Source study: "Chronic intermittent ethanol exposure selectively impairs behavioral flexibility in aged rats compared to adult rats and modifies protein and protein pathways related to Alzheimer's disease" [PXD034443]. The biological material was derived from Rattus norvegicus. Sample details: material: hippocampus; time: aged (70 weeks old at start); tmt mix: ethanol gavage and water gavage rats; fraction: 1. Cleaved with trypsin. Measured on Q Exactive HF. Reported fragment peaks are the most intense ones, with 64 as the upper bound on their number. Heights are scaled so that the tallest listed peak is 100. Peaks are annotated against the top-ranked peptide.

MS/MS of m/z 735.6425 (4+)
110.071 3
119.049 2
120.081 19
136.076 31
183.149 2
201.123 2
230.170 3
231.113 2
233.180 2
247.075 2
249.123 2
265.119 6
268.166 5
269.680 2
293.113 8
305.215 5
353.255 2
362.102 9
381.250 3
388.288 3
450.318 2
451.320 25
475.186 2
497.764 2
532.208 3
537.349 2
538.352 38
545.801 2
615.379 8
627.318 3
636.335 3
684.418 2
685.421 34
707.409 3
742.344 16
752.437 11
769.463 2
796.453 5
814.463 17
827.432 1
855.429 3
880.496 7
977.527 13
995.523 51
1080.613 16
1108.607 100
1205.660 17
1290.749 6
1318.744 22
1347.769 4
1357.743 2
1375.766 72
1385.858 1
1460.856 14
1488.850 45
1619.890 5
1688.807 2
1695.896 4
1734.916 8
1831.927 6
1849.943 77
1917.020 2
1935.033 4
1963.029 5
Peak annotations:
y1	451.320
y2	538.352
y2++	269.680
y3	685.421
y4	814.463
y5	977.527
b4	615.379
b5	752.437
b6	880.496
b7	995.523
b8	1108.607
b9	1205.660
b10	1318.744
b11	1375.766
b12	1488.850
b13	1619.890
b14	1734.916
b15	1849.943
b16	1963.029
y4-H2O	796.453
b11-H2O	1357.743
a8	1080.613
a10	1290.749
a11	1347.769
a12	1460.856
a16	1935.033
internal MD	247.075
internal YE-CO	265.119
internal PLG	268.166
internal YE	293.113
internal MDD	362.102
internal LPLG	381.250
internal LMDD	475.186
internal PLGLMD	627.318
imm(H)	110.071
imm(F)	120.081
imm(Y)	136.076
intact tag	305.215
Plausible peptides: {"(+304.21)-PGGVHQDLPLGLMDDIYEFSK(+304.21)": "99%"}
Mods: a TMTpro tag on the N-terminus and a TMTpro tag on K21
Molecular formula: C121[13C]14H209N27[15N]4O39S
Calculated monoisotopic mass: 2938.5396 Da
Cleavages seen: 17 of 20
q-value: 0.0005
Measured neutral mass: 2938.541 Da